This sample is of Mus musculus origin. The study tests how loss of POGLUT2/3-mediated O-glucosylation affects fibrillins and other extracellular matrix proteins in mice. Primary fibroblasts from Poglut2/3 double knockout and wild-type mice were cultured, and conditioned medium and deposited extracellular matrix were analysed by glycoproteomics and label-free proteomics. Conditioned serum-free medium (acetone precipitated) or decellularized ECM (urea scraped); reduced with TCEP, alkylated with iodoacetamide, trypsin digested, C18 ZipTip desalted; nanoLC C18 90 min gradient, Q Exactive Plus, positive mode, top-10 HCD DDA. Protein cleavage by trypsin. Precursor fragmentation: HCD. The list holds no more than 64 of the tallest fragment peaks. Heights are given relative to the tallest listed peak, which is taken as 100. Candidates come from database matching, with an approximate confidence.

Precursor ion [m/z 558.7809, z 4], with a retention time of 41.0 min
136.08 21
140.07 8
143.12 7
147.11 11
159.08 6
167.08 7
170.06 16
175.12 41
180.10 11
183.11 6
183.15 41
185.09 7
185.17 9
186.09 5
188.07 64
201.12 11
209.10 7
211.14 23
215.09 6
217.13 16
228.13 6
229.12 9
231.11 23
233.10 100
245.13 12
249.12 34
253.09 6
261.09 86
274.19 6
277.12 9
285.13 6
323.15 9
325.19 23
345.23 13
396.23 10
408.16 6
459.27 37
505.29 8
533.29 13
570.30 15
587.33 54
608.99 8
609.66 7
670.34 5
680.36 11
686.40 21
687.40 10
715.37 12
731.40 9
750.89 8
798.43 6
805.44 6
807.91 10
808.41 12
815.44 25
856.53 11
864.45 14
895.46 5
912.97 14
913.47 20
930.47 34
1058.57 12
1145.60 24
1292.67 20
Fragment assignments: y1 (175.12); y2 (274.19); y3 (345.23); y4 (459.27); y5 (587.33); y6 (686.40); y7 (815.44); y8 (930.47); y9 (1058.57); y10 (1145.60); y11 (1292.67); y12++ (715.37); y13++ (750.89); y14++ (807.91); y15++ (864.45); y16++ (912.97); y16+++ (608.99); b2 (261.09); b3 (408.16); y5-NH3 (570.30); a2 (233.10); internal PL-CO (183.15); internal NA (186.09); internal EV-CO (201.12); internal AH (209.10); internal PL (211.14); internal FP-CO (217.13); internal LN (228.13); internal EV (229.12); internal FP (245.13); internal EF-CO (249.12); internal EF (277.12); internal HF (285.13); internal NAH (323.15); internal PLN (325.19); internal PLNA (396.23); internal PLNAH (533.29); internal PLNAHF (680.36); y14++ isotope (808.41); y16++ isotope (913.47)
Peptide candidates:
  MEFPLNAHFSKDEVQNAVR, 0.99
Elemental formula: C98H150N28O30S | Mass error: +6.8 ppm | Matched intensity: 75% | Cleavages seen: 17 of 18 | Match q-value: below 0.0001 | Protein match: Collagen alpha-3(VI) chain (Col6a3, E9PWQ3) | Protein positions: 1279-1297 | Observed mass: 2231.094 Da | Order not fixed by the main ion series: M1-E2